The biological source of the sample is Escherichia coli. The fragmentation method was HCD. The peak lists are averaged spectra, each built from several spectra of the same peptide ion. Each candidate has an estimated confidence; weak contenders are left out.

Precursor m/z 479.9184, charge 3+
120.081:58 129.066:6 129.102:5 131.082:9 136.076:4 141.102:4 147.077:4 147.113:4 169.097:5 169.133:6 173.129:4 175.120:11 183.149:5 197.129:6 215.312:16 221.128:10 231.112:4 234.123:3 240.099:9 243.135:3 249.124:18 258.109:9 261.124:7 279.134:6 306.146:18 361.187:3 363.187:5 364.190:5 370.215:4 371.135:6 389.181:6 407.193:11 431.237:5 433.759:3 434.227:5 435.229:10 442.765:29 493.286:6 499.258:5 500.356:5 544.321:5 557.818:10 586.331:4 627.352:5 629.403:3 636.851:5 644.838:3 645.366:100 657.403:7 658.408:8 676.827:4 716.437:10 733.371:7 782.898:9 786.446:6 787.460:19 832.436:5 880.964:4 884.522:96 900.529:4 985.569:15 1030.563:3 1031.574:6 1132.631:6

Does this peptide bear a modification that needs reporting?
Yes. To be listed: oxidation on M1.

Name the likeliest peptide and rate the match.
M(ox)SAFTPASEVLLR, very strong

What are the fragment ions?
y8+ = 884.522, imm(F) = 120.081, y8++ = 442.765, y7+ = 787.460, internal SAF = 306.146, internal FT = 249.124, y9+ = 985.569, y1+ = 175.120, internal SAFT = 407.193, y10-H2O++ = 557.818, internal FT-CO = 221.128, y6+ = 716.437, y9++ = 493.286, b4-CH4SO+ = 389.181, y10+ = 1132.631, y12-H2O++ = 636.851, y4+ = 500.356, internal PA = 169.097, internal PA-CO = 141.102, internal FT-H2O = 231.112, y8-H2O++ = 433.759, y5+ = 629.403

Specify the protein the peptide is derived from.
Ribosomal RNA small subunit methyltransferase C (rsmC, P39406), residues 1 to 13.

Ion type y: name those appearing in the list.
y1, y4, y5, y6, y7, y8, y9 and y10.

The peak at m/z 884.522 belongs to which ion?
The signal at m/z 884.522 corresponds to y8+, namely the last 8 residues (PASEVLLR), charge 1+.